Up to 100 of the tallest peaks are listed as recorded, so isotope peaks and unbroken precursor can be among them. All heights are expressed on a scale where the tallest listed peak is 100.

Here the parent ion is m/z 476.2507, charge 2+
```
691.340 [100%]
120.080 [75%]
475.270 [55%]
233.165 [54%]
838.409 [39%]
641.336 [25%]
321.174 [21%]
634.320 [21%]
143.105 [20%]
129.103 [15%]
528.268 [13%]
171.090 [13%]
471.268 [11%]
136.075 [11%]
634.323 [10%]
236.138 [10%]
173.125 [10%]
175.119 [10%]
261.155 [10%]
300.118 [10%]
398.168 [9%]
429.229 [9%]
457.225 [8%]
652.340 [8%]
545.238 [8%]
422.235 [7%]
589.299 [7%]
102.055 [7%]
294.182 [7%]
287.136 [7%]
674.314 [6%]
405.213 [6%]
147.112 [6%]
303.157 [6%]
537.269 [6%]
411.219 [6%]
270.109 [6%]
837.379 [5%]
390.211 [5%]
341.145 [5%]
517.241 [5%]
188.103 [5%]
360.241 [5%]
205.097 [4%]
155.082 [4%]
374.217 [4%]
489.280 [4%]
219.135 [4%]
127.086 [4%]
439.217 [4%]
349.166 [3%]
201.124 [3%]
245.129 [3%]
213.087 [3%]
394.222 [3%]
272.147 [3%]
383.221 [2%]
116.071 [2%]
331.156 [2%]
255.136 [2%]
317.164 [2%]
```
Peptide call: LFGPDQFK
Match probability: 0.99
Modifications: none
Formula: C46H66N10O12
Monoisotopic mass: 950.4862 Da
Precursor error: +0.7 ppm
Order not shown by the fragments: none
Peak assignments:
* 120.080 = F immonium
* 127.086 = int. GP-CO
* 129.103 = y1-H2O
* 147.112 = y1
* 155.082 = int. GP
* 205.097 = int. FG
* 213.087 = int. PD
* 233.165 = a2
* 261.155 = b2
* 270.109 = int. GPD
* 294.182 = y2
* 341.145 = int. PDQ
* 398.168 = int. GPDQ
* 405.213 = y3-NH3
* 422.235 = y3
* 537.269 = y4
* 634.320 = y5
* 674.314 = y6-NH3
* 691.340 = y6
* 838.409 = y7

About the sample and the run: Proteins were proteolysed with trypsin.